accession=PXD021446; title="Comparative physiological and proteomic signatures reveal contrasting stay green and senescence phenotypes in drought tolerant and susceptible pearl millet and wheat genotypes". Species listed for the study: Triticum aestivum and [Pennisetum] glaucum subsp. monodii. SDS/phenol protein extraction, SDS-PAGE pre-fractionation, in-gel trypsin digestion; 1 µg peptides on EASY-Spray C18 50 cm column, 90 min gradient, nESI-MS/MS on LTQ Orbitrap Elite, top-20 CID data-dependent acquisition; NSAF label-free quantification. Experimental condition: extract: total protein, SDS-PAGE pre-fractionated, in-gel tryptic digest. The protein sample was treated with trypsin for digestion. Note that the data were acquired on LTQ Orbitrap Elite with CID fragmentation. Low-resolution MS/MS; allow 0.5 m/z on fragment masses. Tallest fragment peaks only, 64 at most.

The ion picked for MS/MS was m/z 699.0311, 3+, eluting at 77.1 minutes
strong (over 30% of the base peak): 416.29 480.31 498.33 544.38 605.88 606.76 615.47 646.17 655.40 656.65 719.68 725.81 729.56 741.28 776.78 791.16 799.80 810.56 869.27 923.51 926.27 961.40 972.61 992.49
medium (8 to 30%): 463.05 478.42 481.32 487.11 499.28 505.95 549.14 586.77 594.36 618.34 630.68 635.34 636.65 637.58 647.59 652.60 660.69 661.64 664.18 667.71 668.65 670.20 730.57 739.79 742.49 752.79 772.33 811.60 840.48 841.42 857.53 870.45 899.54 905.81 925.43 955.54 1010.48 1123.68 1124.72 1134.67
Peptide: IGPTEPSQLSIDQNAQGLAR
Certainty: high, 99%
Mods: none
Chemical formula: C88H147N27O32
Bonds covered: 12 of 19
Order not shown by the fragments: I1-E5, P6-Q8, L18-A19
Peaks accounted for: y4 416.29, b5-H2O 480.31, b5 498.33, b5 13C 499.28, b10^2 505.95, y5 544.38, y6 615.47, y7 729.56, y7 13C 730.57, b14^2 741.28, b15^2 776.78, y15^2 799.80, b8 810.56, b8 13C 811.60, b16^2 or y8-NH3 840.48, y8 857.53, b17^2 869.27, b9 923.51, y9-NH3 955.54, b19^2 961.40, y9 972.61, b11 1123.68